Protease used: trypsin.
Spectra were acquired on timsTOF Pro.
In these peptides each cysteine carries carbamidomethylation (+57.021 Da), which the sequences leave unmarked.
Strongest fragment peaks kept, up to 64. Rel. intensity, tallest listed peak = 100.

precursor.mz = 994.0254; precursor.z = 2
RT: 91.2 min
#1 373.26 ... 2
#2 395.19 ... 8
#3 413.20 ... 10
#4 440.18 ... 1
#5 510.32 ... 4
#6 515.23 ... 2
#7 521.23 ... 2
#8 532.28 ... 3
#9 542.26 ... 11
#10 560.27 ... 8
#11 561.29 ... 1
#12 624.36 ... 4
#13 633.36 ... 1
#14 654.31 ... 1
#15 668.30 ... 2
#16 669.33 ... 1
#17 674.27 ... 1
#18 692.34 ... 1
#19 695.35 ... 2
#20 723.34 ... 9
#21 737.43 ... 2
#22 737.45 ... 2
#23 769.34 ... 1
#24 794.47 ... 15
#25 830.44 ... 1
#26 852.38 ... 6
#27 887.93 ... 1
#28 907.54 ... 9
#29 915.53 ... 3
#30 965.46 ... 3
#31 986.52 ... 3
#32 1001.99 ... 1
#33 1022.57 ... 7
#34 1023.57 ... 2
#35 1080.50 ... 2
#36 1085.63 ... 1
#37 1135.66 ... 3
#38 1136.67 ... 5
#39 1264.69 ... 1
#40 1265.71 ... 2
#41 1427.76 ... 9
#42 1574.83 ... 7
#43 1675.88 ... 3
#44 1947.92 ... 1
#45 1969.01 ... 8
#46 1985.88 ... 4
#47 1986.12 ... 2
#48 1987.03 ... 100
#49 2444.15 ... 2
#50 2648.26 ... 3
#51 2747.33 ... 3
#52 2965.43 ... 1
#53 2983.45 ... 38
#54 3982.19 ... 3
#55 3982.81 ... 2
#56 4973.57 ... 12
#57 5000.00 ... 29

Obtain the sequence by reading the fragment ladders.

Precursor m/z 994.0254 at 2+ works out to 1986.036 Da neutral mass.

Here is the y series, read from the C-terminus and starting from water plus a proton (19.018):
y(n) 373.26: +354.24 = a gap, not read here
y(n) 510.32: +137.06 = H
y(n) 624.36: +114.04 = N
y(n) 737.45: +113.09 = L/I
y(n) 794.47: +57.02 = G
y(n) 907.54: +113.07 = L/I
y(n) 1022.57: +115.03 = D
y(n) 1135.66: +113.09 = L/I
y(n) 1264.69: +129.03 = E
y(n) 1427.76: +163.07 = Y
y(n) 1574.83: +147.07 = F
y(n) 1675.88: +101.05 = T
Mass difference, last y ion to MH+: 311.16 = a gap, not read here

b series, reading in from the N-terminus, initial value a proton (1.007):
b(n) 413.20: +412.19 = a gap, not read here
b(n) 560.27: +147.07 = F
b(n) 723.34: +163.07 = Y
b(n) 852.38: +129.04 = E
b(n) 965.46: +113.08 = L/I
b(n) 1080.50: +115.04 = D

Together the steps give <311.16>TFYELDLGLNH<354.24>, with each open stretch written as its mass. Mass does not tell L from I, so L stands for either.

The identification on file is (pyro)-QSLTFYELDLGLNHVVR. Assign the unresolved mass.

(pyro)-QSL accounts for the 311.16 gap (calc. 311.148).
VVR accounts for the 354.24 gap (calc. 354.238).
Calculated mass 1986.021 Da; observed 1986.036 Da.

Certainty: 99%
Labelled peaks: y3 at 373.26; b4-18 at 395.19; b4 at 413.20; internal-FYE at 440.18; y4 at 510.32; internal-YELD at 521.23; a5 at 532.28; b5-18 at 542.26; b5 at 560.27; y5 at 624.36; b6 at 723.34; y6 at 737.45; y7 at 794.47; b7 at 852.38; y8 at 907.54; b8 at 965.46; y9 at 1022.57; b9 at 1080.50; y10 at 1135.66; y11 at 1264.69; y12 at 1427.76; y13 at 1574.83; y14 at 1675.88; p at 1987.03